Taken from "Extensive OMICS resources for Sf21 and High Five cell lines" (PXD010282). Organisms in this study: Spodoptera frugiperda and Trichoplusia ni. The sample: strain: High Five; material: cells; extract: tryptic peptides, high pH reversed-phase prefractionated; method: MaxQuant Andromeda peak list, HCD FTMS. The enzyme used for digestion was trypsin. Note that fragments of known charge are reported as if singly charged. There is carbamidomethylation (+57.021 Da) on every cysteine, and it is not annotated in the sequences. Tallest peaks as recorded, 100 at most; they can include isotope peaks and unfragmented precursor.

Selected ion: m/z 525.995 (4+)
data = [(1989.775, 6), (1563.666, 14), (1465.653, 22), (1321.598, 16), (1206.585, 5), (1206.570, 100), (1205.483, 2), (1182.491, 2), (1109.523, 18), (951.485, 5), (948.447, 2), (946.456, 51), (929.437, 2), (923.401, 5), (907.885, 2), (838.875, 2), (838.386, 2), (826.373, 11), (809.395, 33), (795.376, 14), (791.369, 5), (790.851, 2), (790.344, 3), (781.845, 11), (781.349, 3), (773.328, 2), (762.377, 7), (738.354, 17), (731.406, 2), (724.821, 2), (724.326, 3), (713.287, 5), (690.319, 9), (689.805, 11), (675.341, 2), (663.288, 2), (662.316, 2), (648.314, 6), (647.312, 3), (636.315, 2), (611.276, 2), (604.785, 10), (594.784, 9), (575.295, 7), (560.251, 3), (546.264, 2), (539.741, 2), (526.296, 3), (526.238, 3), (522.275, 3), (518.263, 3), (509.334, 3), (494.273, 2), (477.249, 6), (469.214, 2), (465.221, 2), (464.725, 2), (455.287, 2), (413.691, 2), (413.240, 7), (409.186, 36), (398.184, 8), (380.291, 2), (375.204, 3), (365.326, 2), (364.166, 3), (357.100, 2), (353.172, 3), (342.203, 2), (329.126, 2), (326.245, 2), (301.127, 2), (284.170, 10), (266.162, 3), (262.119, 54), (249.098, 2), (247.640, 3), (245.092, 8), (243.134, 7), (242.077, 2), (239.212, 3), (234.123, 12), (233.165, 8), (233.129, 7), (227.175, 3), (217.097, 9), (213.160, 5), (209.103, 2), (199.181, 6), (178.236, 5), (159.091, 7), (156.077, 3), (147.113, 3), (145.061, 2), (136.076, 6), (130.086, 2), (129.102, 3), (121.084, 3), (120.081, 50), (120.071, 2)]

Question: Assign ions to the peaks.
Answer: y1 147.113, y2 284.170, y4 575.295, y5 738.354, y6 809.395, y7 946.456, y8 1109.523, y9 1206.570, y10 1321.598, y11²⁺ 689.805, y12 1465.653, y13²⁺ 790.344, b2 262.119, b3 409.186, b4 522.275, b5 636.315, y1-H2O 129.102, y1-NH3 130.086, y2-H2O 266.162, y7-NH3 929.437, y7-NH3²⁺ 465.221, y12-H2O²⁺ 724.326, y13-H2O²⁺ 781.349, y13-NH3²⁺ 781.845, y14-NH3²⁺ 838.386, b2-NH3 245.092, a2 234.123, a4 494.273, internal-SG 145.061, internal-HA 209.103, internal-NFL 375.204, internal-PYH 398.184, imm. F 120.081, imm. Y 136.076, imm. F isotope 121.084, y13²⁺ isotope 790.851

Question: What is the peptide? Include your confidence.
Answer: FNFLNSGDPYHAYYQHK, near certain, 99%

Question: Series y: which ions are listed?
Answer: y1, y2, y4, y5, y6, y7, y8, y9, y10, y11, y12 and y13.

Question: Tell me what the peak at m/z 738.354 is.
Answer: That peak, m/z 738.354, is y5: the last 5 residues (YYQHK), charge 1+.